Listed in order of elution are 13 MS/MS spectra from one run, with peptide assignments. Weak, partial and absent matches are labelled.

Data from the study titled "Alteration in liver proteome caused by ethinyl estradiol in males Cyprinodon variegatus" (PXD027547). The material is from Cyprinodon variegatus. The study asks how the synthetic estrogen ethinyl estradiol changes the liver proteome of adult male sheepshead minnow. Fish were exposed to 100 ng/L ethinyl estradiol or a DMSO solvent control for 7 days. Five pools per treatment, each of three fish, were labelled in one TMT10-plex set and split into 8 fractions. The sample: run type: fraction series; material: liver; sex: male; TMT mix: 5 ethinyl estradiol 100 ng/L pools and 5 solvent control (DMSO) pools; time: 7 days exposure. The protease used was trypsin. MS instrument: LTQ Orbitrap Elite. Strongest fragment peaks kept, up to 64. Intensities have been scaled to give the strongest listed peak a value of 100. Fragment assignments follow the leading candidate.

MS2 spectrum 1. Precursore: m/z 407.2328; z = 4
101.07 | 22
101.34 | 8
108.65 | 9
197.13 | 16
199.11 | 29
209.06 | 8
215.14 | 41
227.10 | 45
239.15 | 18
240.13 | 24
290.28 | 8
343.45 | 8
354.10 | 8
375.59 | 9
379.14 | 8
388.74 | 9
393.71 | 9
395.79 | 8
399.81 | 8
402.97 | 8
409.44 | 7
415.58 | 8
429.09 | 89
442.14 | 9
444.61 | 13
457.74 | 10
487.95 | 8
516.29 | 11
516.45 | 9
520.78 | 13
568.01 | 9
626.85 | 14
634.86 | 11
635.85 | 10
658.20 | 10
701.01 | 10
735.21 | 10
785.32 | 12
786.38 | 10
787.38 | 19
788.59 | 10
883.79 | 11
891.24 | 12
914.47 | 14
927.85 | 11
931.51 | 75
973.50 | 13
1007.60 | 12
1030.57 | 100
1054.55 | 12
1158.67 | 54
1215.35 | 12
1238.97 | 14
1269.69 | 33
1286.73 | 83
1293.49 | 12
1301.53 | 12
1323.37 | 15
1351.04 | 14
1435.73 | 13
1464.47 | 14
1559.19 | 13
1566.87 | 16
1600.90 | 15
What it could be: none found

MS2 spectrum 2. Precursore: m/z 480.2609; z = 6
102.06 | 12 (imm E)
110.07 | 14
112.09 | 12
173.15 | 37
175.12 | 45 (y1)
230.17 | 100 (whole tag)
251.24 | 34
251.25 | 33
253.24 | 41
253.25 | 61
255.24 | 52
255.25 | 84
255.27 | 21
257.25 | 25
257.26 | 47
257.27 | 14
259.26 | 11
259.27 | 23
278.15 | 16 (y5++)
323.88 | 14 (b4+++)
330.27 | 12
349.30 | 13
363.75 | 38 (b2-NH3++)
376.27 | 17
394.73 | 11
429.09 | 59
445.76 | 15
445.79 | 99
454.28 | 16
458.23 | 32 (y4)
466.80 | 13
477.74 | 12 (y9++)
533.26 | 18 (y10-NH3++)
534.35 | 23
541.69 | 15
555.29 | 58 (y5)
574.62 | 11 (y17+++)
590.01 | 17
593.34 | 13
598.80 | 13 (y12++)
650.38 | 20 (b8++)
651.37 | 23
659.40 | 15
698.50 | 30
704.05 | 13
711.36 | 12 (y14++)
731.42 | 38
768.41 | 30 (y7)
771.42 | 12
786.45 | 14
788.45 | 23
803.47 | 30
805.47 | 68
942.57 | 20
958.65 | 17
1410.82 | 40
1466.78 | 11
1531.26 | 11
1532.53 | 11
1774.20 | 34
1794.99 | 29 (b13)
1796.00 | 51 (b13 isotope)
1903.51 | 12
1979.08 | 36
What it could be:
* (tmt)-RK(tmt)PEGEGSRPQGGQGEGRPPADR, secure
Calculated monoisotopic mass: 2875.5167 Da | Bond coverage: 11 of 22 | Protein's organism: Cyprinodon variegatus | Termini: one end was not made by the enzyme

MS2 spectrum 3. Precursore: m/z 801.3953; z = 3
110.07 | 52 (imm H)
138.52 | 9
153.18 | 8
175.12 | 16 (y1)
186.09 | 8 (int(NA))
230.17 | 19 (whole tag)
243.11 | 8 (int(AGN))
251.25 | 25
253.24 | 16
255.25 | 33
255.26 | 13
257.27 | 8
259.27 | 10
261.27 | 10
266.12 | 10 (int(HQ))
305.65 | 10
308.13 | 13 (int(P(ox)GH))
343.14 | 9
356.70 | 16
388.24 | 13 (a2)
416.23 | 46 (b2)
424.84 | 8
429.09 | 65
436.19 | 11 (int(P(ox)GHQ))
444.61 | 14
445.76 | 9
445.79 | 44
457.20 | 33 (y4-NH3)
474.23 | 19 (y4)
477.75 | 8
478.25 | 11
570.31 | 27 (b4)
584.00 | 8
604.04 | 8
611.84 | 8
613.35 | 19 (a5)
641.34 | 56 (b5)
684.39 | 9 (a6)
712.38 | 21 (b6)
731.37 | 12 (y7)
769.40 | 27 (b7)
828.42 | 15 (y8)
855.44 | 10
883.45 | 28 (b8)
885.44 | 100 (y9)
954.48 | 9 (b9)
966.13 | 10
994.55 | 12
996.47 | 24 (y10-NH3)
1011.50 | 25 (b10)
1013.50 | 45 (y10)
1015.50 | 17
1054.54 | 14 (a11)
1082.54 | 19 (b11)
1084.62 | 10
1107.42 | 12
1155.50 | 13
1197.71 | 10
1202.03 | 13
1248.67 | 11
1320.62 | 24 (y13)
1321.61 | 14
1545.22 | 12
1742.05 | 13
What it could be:
* (tmt)-GEPGAAGNAGAP(ox)GHQGPSGLP(ox)GER, favoured

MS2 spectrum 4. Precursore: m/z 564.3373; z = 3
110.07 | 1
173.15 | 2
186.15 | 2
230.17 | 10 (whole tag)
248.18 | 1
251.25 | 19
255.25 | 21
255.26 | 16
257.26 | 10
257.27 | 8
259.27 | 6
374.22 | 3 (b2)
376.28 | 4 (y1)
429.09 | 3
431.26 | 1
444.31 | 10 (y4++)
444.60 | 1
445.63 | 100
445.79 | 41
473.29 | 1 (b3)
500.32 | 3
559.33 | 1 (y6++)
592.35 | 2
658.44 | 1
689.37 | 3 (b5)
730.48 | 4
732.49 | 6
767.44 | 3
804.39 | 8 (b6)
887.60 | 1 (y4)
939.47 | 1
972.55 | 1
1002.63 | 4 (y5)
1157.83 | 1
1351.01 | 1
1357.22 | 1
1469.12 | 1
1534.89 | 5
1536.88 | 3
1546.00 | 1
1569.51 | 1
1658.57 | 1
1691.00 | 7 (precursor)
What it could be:
* (tmt)-GSVTN(deam)DPGK(tmt)K(tmt), probable
Calculated monoisotopic mass: 1689.9870 Da | Bond coverage: 6 of 9 | Protein's organism: Cyprinodon variegatus

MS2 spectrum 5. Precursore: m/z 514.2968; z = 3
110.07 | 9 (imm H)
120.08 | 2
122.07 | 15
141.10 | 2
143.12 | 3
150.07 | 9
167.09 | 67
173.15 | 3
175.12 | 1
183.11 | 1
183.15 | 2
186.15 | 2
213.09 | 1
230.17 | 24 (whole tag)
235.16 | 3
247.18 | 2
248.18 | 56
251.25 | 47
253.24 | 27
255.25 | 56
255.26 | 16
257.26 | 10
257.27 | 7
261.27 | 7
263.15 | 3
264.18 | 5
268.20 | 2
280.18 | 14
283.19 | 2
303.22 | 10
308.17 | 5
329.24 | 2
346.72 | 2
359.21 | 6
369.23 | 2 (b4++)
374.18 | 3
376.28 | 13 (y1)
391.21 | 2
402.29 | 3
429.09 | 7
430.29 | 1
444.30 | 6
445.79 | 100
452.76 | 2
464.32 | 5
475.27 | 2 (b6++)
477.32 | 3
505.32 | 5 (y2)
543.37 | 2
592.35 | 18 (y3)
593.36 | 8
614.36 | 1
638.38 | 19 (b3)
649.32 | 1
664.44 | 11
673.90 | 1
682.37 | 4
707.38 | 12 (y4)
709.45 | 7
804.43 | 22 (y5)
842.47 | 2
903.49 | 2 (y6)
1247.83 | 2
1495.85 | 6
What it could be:
* (tmt)-H(cam)LTVPDSEK(tmt), uncertain

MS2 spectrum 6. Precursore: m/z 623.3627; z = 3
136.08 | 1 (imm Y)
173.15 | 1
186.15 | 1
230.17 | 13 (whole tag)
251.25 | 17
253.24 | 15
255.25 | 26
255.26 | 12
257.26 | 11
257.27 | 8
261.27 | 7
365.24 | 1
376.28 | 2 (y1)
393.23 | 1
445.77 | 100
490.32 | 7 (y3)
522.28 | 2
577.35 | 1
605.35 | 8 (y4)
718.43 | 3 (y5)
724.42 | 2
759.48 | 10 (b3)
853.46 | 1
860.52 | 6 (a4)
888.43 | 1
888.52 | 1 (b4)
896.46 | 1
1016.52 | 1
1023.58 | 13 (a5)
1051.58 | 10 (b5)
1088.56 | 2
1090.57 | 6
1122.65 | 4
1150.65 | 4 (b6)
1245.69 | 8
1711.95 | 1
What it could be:
* (tmt)-K(tmt)GDEYVIN(deam)GGK(tmt), probable
Calculated monoisotopic mass: 1867.0660 Da | Bond coverage: 7 of 10 | Protein's organism: Cyprinodon variegatus

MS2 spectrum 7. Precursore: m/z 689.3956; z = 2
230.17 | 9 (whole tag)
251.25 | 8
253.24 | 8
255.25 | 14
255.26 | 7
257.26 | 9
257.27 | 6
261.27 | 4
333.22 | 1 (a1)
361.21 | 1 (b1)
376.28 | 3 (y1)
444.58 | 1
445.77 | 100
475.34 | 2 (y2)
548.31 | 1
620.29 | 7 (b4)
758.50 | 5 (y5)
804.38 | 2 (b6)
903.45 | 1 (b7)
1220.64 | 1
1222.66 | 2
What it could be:
* (tmt)-MGSDPSVVK(tmt), probable
Calculated monoisotopic mass: 1376.7739 Da | Bond coverage: 5 of 8 | Protein's organism: Cyprinodon variegatus | Termini: one end was not made by the enzyme

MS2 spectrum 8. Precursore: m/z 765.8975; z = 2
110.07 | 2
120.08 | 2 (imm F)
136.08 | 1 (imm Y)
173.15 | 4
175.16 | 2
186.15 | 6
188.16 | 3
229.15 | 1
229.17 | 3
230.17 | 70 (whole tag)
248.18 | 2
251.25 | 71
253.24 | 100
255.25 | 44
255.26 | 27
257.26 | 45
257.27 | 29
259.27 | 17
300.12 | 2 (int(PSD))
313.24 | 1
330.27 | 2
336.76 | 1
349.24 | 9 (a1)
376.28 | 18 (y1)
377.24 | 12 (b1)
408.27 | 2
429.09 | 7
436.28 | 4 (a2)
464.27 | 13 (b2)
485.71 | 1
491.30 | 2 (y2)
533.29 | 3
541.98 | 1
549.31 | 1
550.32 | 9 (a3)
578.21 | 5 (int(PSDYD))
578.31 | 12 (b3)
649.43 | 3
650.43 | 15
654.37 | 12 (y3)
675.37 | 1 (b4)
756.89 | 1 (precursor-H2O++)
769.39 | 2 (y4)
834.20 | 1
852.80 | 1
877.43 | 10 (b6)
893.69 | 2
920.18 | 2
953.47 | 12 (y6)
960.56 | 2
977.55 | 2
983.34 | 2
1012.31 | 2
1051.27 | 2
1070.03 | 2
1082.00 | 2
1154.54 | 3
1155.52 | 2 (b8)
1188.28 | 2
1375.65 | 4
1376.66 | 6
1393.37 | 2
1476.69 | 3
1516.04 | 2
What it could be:
* (tmt)-FSNPSDYDK(tmt), secure
Calculated monoisotopic mass: 1529.7768 Da | Bond coverage: 8 of 8 | Protein's organism: Cyprinodon variegatus | Termini: one end was not made by the enzyme

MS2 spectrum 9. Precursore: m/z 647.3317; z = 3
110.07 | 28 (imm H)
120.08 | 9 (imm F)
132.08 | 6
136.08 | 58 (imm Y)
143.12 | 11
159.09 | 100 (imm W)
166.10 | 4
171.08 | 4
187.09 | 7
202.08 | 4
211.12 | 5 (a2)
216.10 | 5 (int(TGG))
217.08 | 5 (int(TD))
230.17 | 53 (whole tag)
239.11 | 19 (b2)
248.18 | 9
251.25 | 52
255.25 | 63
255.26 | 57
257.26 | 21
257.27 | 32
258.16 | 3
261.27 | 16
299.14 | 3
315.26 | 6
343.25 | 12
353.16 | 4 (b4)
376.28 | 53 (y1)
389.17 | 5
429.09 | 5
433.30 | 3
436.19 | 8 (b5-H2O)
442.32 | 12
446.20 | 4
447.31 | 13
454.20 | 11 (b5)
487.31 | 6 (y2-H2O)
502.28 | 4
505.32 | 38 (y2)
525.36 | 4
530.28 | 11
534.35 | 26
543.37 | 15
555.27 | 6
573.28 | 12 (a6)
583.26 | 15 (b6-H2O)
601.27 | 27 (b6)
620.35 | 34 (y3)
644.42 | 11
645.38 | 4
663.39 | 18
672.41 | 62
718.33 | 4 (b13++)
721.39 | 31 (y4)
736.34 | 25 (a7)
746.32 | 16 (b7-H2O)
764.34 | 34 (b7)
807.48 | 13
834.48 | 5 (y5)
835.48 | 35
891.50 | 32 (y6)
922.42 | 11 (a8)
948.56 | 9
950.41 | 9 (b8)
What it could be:
* HTGGTFYWVGLTDEK(tmt), secure
Calculated monoisotopic mass: 1938.9679 Da | Bond coverage: 12 of 14

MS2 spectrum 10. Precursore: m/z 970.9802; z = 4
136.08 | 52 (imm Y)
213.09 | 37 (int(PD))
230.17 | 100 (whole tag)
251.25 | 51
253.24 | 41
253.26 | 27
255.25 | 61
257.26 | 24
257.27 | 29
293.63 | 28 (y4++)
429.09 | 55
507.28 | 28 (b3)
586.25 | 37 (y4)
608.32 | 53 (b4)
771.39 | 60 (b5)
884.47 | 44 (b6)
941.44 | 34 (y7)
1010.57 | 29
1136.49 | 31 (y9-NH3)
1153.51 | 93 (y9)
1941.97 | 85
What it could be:
* (tmt)-GGYTYLN(deam)GPDMEELK(tmt)FPVQQPDNQIHNC(cam)R selected as M+1, favoured
* (tmt)-GGYTYLNGPDMEELK(tmt)FPVQQPDNQIHNC(cam)R selected as M+2, outside chance
Either deamidation, or the instrument picked a heavier isotope.

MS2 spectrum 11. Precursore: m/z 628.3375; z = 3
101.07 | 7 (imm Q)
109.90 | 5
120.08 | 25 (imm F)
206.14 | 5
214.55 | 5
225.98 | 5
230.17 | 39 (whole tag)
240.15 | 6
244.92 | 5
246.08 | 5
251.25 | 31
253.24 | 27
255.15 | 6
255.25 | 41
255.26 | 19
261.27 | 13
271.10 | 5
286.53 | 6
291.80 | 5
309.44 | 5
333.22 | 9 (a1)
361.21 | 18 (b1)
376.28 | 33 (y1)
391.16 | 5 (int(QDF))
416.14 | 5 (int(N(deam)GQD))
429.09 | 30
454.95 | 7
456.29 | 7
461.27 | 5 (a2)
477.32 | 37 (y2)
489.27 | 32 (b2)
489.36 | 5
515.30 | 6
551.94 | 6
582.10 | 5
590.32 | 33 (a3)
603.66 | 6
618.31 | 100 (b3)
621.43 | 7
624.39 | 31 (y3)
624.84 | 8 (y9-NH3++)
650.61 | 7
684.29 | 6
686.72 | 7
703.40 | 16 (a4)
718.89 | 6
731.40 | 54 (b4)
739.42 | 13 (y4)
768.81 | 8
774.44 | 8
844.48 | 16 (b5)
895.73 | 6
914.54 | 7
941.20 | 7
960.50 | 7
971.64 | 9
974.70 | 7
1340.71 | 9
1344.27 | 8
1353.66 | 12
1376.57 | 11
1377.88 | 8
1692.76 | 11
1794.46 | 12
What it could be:
* (tmt)-MQELLN(deam)GQDFTK(tmt), probable
* (tmt)-MQELLNGQ(deam)DFTK(tmt), outside chance
Calculated monoisotopic mass: 1881.9912 Da | Bond coverage: 9 of 11 | Protein's organism: Cyprinodon variegatus

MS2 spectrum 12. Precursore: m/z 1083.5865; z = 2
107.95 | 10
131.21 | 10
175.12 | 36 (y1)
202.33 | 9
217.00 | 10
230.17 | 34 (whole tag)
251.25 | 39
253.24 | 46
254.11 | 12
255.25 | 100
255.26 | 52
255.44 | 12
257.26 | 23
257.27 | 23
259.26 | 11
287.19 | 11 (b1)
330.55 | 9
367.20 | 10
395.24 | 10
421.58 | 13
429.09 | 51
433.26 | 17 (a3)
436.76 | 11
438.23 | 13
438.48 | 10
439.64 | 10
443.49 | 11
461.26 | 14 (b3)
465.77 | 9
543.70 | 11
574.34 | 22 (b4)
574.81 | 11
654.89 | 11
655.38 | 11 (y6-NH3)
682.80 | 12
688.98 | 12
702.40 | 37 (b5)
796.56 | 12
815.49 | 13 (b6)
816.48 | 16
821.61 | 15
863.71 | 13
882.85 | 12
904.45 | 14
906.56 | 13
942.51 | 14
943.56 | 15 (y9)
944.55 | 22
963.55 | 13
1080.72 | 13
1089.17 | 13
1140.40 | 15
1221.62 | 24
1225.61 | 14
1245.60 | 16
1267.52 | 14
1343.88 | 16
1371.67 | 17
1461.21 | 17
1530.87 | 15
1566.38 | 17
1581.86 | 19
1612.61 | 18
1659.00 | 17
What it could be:
* (tmt)-GSSLQLEYDVTAPSSLLR selected as M+1, favoured

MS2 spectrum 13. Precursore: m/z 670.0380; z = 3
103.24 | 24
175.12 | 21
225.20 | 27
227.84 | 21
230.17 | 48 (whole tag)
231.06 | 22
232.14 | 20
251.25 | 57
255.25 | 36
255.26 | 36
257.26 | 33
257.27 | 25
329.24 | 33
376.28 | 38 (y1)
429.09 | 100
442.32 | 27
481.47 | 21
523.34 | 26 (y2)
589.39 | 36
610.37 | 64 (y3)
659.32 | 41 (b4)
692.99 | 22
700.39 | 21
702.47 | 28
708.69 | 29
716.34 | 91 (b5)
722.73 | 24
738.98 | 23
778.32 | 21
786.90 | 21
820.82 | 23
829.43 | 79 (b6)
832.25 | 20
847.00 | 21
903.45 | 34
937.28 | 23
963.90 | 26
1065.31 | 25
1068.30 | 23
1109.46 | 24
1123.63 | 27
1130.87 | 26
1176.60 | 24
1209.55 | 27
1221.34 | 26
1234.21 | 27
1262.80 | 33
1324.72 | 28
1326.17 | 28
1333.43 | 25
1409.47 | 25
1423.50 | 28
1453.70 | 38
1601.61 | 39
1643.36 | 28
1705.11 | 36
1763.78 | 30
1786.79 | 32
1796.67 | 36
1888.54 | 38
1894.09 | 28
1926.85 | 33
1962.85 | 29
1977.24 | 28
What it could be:
* (tmt)-AQDN(deam)GLLEDVISFK(tmt), favoured